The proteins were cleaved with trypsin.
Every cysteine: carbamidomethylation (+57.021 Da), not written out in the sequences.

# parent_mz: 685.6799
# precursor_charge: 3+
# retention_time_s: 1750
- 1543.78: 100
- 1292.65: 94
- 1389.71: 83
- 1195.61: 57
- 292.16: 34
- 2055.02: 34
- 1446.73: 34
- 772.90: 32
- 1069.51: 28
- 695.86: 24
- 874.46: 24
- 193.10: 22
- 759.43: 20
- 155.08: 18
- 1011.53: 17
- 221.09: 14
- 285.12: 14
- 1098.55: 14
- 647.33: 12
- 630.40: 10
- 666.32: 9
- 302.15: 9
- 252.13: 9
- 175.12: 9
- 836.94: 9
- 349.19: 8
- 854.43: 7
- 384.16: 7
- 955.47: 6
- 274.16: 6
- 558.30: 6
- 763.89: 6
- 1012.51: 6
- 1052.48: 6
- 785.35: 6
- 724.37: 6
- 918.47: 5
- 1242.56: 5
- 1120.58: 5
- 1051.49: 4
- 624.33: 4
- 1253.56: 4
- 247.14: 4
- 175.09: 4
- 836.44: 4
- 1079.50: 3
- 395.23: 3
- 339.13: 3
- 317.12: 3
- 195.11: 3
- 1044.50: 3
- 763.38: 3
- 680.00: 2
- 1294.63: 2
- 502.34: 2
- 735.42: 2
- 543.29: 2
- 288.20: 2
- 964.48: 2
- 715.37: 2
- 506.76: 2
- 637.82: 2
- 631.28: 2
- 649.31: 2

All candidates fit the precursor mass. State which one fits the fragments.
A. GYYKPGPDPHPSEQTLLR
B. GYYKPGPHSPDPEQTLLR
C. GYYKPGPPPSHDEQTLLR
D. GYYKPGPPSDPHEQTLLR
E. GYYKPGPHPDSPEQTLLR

C
Matched fragment ions of the b and y series: 14 for A, 14 for B, 19 for C, 15 for D and 14 for E.

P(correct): 99%
Peak identities: PG internal 155.08 | y1+ 175.12 | a2+ 193.10 | PP internal 195.11 | b2+ 221.09 | PGP internal 252.13 | y2+ 288.20 | YK internal 292.16 | PGPP internal 349.19 | b3+ 384.16 | y4+ 502.34 | y5+ 630.40 | PPPSHD internal 631.28 | y11-H2O++ 637.82 | b6-NH3+ 649.31 | b6+ 666.32 | p-NH3+++ 680.00 | y13-NH3++ 715.37 | y6+ 759.43 | b7+ 763.38 | y14-NH3++ 763.89 | y15++ 836.44 | y7+ 874.46 | y8+ 1011.53 | b10+ 1044.50 | y9+ 1098.55 | y10+ 1195.61 | y11+ 1292.65 | y12+ 1389.71 | y13+ 1446.73 | y14+ 1543.78 | p+ 2055.02